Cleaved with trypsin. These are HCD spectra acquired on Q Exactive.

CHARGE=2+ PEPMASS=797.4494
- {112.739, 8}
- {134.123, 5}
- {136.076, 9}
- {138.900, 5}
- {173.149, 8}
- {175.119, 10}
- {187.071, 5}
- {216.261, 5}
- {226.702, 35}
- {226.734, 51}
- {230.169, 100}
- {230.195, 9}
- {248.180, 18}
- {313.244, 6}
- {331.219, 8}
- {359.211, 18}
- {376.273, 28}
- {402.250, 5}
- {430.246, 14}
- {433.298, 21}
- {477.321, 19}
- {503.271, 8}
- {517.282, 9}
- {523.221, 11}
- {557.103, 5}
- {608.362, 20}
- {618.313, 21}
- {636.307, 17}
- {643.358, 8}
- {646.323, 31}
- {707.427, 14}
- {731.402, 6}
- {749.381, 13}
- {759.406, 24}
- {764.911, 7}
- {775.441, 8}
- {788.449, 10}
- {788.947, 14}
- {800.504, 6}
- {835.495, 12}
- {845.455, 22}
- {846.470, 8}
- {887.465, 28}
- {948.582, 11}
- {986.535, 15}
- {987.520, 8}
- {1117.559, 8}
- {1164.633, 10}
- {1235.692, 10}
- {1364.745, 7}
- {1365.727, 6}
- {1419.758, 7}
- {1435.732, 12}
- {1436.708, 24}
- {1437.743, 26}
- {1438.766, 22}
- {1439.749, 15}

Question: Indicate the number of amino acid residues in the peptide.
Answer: Its length is 10 residues.

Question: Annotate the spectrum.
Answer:
376.273	y1 +K(+229.16)
477.321	y2 +T
608.362	y3 +M
707.427	y4 +V
835.495	y5 +Q
948.582	y6 +I
1164.633	y8 +SE
1235.692	y9 +A
359.211	b1 +(+229.16)-E
430.246	b2 +A
517.282	b3 +S
646.323	b4 +E
759.406	b5 +I
887.465	b6 +Q
986.535	b7 +V
1117.559	b8 +M
331.219	a1
402.250	a2
731.402	a5
788.449	precursor-H2O^2+
788.947	precursor-NH3^2+
230.169	tag ion

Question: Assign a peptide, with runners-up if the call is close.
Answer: (+229.16)-EASEIQVMTK(+229.16) - 99%

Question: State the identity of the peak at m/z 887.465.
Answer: m/z: 887.465 | Ion: b6 | Description: the first 6 residues (EASEIQ), charge 1+